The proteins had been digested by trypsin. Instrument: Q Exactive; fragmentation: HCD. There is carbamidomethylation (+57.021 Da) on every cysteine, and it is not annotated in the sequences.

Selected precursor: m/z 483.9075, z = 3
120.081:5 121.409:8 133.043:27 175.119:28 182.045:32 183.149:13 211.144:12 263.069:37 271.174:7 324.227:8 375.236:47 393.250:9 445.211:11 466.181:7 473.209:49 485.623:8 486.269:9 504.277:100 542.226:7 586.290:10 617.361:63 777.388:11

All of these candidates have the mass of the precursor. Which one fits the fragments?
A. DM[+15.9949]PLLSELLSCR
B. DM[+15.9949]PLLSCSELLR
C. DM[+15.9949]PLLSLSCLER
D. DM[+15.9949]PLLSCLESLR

D: DM[+15.9949]PLLSCLESLR. The matched b and y ions number 5 for A, 6 for B, 5 for C and 8 for D.

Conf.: 99%
Labelled peaks: Imm-C(cam) 133.043, y1 175.119, int PL-28 183.149, int PL 211.144, b2 263.069, y2-17 271.174, int PLL 324.227, y3 375.236, a4 445.211, b4 473.209, y4-18 486.269, y4 504.277, b5 586.290, y5 617.361, y6 777.388